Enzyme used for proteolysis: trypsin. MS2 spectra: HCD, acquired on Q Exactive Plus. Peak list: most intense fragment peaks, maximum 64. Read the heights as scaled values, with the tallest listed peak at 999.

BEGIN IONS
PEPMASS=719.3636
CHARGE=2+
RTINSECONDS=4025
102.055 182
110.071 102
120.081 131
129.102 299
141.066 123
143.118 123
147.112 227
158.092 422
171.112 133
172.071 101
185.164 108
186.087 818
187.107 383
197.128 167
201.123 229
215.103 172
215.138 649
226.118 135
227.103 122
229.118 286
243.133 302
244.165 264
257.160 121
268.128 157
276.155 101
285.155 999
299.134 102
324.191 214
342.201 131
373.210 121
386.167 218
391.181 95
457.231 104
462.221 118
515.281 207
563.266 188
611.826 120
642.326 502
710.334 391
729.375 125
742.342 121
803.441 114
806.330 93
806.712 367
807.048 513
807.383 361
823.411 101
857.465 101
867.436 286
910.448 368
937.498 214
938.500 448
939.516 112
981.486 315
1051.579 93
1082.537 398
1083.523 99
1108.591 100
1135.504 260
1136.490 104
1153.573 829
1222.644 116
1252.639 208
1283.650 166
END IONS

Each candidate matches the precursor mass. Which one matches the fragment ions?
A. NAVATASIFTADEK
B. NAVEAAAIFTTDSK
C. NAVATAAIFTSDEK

NAVATASIFTADEK (A).

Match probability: 99%
Peaks accounted for: 102.055 [immonium E], 120.081 [immonium F], 129.102 [y1-H2O], 147.112 [y1], 158.092 [a2], 186.087 [b2], 257.160 [a3], 268.128 [b3-NH3], 276.155 [y2], 285.155 [b3], 373.210 [int(TASI)], 391.181 [y3], 462.221 [y4], 563.266 [y5], 710.334 [y6], 823.411 [y7], 910.448 [y8], 981.486 [y9], 1082.537 [y10], 1153.573 [y11], 1252.639 [y12]